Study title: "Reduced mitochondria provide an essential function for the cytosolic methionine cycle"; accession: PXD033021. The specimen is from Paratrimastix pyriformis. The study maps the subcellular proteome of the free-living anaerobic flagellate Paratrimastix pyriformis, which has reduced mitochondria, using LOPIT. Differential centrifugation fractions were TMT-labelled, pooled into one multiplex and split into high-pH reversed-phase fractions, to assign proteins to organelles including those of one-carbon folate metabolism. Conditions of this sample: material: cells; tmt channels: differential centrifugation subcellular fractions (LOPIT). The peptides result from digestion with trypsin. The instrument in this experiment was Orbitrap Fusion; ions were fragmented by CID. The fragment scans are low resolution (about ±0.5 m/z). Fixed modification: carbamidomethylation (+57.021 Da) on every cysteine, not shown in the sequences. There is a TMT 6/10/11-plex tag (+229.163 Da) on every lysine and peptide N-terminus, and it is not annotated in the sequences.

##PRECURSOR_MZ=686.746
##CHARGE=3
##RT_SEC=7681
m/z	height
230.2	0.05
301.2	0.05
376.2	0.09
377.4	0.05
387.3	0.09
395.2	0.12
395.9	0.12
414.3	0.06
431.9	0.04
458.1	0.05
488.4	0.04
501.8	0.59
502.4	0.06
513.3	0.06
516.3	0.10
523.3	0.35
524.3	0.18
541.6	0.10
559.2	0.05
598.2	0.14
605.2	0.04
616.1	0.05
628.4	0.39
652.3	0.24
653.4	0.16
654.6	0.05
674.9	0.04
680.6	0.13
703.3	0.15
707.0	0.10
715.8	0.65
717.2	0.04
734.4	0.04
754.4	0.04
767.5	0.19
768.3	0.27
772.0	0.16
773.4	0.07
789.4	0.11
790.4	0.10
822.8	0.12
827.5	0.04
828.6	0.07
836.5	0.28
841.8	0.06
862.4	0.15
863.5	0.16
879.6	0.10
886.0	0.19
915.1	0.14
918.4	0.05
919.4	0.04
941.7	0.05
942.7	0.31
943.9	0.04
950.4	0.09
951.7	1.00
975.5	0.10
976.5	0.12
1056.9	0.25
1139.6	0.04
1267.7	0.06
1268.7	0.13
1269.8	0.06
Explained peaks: 301.2 [b(1)+]; 387.3 [y(3)+]; 516.3 [y(11)+++ or y(4)+]; 616.1 [y(8)++]; 628.4 [b(4)+]; 715.8 [b(5)+]; 772.0 [b(10)++]; 828.6 [b(6)+]; 836.5 [b(11)++]; 879.6 [y(13)++]; 886.0 [b(12)++]; 941.7 [b(7)+]; 942.7 [b(13)++]; 1056.9 [b(8)+]
ID: ALVDSILDKEEVLR (high, 99%)
Chemical formula: C86[13C]8H162N20[15N]2O28
Monoisotopic mass: 2057.2138 Da
Bond coverage: 10 of 13
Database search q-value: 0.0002
Taxon: Paratrimastix pyriformis
Precursor neutral mass: 2057.216 Da
Residues whose order the peaks leave open: L2-D4, K9-E10